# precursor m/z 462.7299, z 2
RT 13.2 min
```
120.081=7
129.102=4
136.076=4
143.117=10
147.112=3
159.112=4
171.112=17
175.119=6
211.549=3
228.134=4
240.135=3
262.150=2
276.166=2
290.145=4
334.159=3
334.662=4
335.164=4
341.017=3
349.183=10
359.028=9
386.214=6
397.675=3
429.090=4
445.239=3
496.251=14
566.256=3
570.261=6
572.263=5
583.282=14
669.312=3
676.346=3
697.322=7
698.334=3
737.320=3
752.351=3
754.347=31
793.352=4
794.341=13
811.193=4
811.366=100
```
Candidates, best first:
1) IGGNSFSSR (confidence 99%)
Molecular formula: C38H61N13O14
Precursor mass error: -0.9 ppm
Measured neutral mass: 923.445 Da
Marked peaks:
- 120.081: F immonium
- 143.117: a2
- 171.112: b2
- 175.119: y1
- 228.134: b3
- 262.150: y2
- 349.183: y3
- 397.675: y8-NH3++
- 496.251: y4
- 566.256: y5-NH3
- 583.282: y5
- 697.322: y6
- 737.320: y7-NH3
- 754.347: y7
- 793.352: y8-H2O
- 794.341: y8-NH3
- 811.366: y8

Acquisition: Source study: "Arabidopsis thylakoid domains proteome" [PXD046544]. Source organism: Arabidopsis thaliana. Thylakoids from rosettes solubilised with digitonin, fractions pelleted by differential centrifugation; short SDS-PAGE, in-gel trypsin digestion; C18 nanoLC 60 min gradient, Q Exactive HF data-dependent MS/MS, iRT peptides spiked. Experimental condition: strain: Col-0; genotype: wild type; material: thylakoid stroma lamellae fraction. Digested with trypsin. Peptides were fragmented with HCD.